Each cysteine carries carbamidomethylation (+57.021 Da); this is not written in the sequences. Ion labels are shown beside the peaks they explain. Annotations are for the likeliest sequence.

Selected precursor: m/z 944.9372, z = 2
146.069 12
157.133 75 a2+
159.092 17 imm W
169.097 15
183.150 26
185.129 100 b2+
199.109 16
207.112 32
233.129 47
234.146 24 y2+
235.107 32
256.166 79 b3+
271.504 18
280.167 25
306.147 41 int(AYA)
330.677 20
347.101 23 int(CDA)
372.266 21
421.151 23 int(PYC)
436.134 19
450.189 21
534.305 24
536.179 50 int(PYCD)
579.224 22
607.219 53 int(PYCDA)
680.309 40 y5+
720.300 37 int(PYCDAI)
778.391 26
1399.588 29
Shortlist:
1. AIAYAPYCDAIWMESK 0.90
PTMs: only the fixed ones | Elemental formula: C86H125N19O25S2 | Monoisotopic mass: 1887.8535 Da | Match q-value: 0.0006 | Protein: Isocitrate lyase (MMYC01_208095, A0A175VZY6) | Species: Madurella mycetomatis | Observed mass: 1887.860 Da

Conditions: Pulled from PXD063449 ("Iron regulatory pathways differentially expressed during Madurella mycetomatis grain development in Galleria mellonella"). Sample species: Madurella mycetomatis. Sample conditions: strain: MM55; material: mycelia; treatment: iron limitation; time: 7 days; medium: iron-deplete yeast nitrogen base with glucose and glutamine, pH 6.5; extract: SDS lysate, FASP tryptic digest. Protein digestion was performed with trypsin. The peptide ions were fragmented by HCD; the mass spectrometer was Q Exactive.